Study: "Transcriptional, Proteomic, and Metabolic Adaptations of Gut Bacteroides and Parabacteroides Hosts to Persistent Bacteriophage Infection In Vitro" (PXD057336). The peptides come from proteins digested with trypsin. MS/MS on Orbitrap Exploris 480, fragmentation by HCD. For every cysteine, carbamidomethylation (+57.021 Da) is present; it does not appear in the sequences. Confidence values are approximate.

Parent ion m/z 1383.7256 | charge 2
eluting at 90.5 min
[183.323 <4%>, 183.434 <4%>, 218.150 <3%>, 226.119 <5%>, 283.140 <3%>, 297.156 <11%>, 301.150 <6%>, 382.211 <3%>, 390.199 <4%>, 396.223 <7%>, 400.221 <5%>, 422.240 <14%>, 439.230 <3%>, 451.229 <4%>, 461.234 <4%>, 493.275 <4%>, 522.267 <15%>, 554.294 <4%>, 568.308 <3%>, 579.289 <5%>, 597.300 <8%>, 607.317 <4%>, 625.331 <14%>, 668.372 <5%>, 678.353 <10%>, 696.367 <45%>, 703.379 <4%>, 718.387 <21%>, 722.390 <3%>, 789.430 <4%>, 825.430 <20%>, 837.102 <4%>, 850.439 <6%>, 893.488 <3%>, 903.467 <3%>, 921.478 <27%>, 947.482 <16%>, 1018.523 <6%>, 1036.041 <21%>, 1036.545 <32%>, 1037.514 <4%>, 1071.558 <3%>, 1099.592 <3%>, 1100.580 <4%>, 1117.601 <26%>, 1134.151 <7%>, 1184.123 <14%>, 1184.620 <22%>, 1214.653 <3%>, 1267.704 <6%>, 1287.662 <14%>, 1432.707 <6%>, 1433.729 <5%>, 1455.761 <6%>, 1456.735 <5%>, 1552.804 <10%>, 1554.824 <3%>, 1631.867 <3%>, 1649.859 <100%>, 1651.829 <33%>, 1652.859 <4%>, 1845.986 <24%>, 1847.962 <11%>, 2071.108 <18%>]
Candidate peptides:
- VSAAAPAGAPGAPVPPPAPTAAPEFLAGDAK (high)
Chemical formula: C126H196N32O38
Calculated mass: 2765.4388 Da
Error: -0.8 ppm
Intensity explained: 75%
Cleavages seen: 15 of 30
Order not fixed by the main ion series: V1-A5, P6-A7, P10-G11, P17-A18, P19-A22, P23-L26, G28-D29, A30-K31
Peaks accounted for: {"218.150": "y_2", "226.119": "internal PAG", "283.140": "internal GAPG", "297.156": "internal APAG", "301.150": "internal SAAA", "382.211": "b_5-H2O", "390.199": "y_4", "400.221": "b_5", "422.240": "internal PGAPV", "451.229": "internal PAGAPG", "461.234": "y_5", "568.308": "b_7", "607.317": "b_8-H2O", "625.331": "b_8", "668.372": "a_9", "678.353": "b_9-H2O", "696.367": "b_9", "703.379": "y_7-H2O", "825.430": "y_17++", "850.439": "b_11", "893.488": "a_12", "903.467": "b_12-H2O", "921.478": "b_12", "947.482": "y_9", "1018.523": "b_13", "1036.041": "y_22++", "1036.545": "y_22++ isotope", "1071.558": "y_23++", "1099.592": "b_14-H2O", "1117.601": "b_14", "1184.123": "y_26++", "1184.620": "y_26++ isotope", "1214.653": "b_15", "1287.662": "y_13", "1455.761": "y_15", "1552.804": "y_16", "1649.859": "y_17", "1845.986": "y_19", "2071.108": "y_22"}